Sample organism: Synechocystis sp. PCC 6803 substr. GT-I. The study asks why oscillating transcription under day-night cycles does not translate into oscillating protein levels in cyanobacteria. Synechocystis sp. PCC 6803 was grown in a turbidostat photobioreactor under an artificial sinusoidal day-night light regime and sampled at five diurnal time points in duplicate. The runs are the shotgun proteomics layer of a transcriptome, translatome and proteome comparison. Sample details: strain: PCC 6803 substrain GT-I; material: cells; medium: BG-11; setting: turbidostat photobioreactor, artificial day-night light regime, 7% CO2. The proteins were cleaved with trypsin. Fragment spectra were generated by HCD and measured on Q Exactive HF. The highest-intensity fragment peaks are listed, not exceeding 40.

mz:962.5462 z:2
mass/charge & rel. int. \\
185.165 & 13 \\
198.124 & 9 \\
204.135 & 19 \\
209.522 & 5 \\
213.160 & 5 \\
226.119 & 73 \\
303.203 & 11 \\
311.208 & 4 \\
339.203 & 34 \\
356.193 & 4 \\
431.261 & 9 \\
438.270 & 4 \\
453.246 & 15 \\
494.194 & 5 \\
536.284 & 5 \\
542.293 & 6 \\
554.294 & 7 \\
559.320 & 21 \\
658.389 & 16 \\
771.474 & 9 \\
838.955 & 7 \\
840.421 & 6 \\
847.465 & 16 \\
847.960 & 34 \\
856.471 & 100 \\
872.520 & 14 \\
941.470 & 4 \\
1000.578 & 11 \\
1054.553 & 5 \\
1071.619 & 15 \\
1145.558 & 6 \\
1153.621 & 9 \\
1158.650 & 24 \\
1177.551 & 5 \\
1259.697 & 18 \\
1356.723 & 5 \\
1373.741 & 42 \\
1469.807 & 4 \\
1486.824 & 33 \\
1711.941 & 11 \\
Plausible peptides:
1. VIPQINTSAQTLVQQVGK (high, 99%)
Formula: C84H146N24O27
Monoisotopic mass: 1923.0789 Da
Share of listed intensity explained: 92%
Backbone bonds with an ion: 14 of 17
Observed mass: 1923.078 Da
Peak assignments:
y2 204.135
y3 303.203
y4 431.261
y5 559.320
y6 658.389
y7 771.474
y8 872.520
y9 1000.578
y10 1071.619
y11 1158.650
y12 1259.697
y13 1373.741
y14 1486.824
y16 1711.941
y16++ 856.471
b2 213.160
b4 438.270
b11 1153.621
y5-NH3 542.293
y13-NH3 1356.723
y14-NH3 1469.807
y16-H2O++ 847.465
y16-NH3++ 847.960
a2 185.165
int(PQ-CO) 198.124
int(PQ) 226.119
int(IPQ) 339.203
int(QIN) 356.193
int(PQIN) 453.246
int(PQINT) 554.294